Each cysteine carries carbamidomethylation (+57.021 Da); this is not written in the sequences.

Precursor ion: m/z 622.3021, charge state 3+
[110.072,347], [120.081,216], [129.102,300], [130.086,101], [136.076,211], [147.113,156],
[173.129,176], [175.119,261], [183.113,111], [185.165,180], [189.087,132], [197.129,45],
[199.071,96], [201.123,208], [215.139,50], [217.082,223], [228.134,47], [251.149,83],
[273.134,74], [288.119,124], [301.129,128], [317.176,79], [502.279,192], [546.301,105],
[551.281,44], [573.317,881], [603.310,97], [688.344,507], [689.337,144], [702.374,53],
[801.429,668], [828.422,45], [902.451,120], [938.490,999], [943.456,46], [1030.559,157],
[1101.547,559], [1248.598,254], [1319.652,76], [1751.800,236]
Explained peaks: immonium H at 110.072; immonium F at 120.081; immonium Y at 136.076; a2 at 173.129; y1 at 175.119; b2-H2O at 183.113; internal SE-CO at 189.087; internal PV at 197.129; internal SE-H2O at 199.071; b2 at 201.123; internal SE at 217.082; internal HL at 251.149; internal YH-CO at 273.134; internal SEA at 288.119; internal YH at 301.129; y4 at 502.279; y9++ at 551.281; y5 at 573.317; y6 at 688.344; y7 at 801.429; y8 at 938.490; y9 at 1101.547; y11 at 1319.652; y15 at 1751.800
Rank 1: ISESEAFYHLDAPVMR [99%]
Molecular formula: C83H125N21O26S; Monoisotopic mass: 1863.8825 Da; Precursor error: +1.0 ppm; Explained intensity: 77%; Backbone bonds with an ion: 10 of 15; Protein's organism: Apis mellifera; Order taken from the database: E3-E5, A6-F7, P13-M15

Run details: The sample under study is from Apis mellifera. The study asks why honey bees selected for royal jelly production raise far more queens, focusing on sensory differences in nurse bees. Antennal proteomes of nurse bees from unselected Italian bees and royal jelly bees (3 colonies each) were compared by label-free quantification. Digestion protease: trypsin. Note that the instrument was Q Exactive.